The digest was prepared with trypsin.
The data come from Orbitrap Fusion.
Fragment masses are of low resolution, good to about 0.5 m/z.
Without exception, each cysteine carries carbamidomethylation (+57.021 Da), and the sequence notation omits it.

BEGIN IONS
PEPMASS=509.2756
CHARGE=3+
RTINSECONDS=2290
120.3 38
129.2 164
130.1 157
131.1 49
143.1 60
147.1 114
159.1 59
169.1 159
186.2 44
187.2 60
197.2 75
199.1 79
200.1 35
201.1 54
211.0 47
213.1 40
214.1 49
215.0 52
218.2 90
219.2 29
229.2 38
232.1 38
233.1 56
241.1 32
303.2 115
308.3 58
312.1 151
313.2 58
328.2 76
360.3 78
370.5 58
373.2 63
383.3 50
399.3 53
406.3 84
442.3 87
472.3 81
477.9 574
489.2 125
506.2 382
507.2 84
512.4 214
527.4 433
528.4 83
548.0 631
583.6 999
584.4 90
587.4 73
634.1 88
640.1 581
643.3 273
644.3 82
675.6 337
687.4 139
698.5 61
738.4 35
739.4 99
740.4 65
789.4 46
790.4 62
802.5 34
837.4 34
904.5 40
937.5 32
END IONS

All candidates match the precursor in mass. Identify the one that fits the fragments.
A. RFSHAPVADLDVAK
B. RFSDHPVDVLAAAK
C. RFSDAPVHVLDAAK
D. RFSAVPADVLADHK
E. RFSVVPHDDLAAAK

Option: B; peptide: RFSDHPVDVLAAAK. Matches among the b and y ions: 5 for A, 12 for B, 4 for C, 6 for D and 6 for E.

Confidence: firm, 99%
Fragment ions:
129.2: a1 or y1-H2O
147.1: y1
201.1: y2-NH3
218.2: y2
360.3: y4
373.2: b3-H2O
442.3: y9^2+
477.9: b8^2+
489.2: b4-NH3
506.2: b4
507.2: b4 13C
527.4: b9^2+
583.6: b10^2+
643.3: b5
644.3: b5 13C
687.4: y7